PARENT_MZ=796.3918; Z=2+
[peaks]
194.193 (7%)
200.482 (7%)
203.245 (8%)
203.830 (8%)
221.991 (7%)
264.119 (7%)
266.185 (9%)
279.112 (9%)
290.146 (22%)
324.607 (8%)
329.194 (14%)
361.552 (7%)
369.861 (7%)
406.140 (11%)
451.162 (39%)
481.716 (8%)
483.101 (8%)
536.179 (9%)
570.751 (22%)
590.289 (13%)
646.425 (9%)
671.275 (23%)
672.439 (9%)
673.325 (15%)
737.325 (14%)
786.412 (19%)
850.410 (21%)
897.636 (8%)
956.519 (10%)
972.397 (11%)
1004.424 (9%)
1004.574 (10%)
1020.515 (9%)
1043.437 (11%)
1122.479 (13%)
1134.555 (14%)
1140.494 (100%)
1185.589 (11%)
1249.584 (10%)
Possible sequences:
  LTQDNGIIM(ox)SSSPGR: 0.99
PTMs: oxidation on M9
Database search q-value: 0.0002
Precursor neutral mass: 1590.769 Da
Peaks accounted for: 329.19 (y3); 590.29 (y6); 737.33 (y7); 850.41 (y8); 1020.52 (y10); 1134.56 (y11); 1249.58 (y12); 673.33 (y7-CH4SO); 786.41 (y8-CH4SO); 956.52 (y10-CH4SO); 1185.59 (y12-CH4SO)

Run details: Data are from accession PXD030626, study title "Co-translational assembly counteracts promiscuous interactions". Origin (species): Saccharomyces cerevisiae. The digest was prepared with trypsin. The mass spectrometer used for acquisition was Orbitrap Fusion Lumos. Peaks come from MaxQuant's processed lists, in which most multiply charged fragments are given as 1+.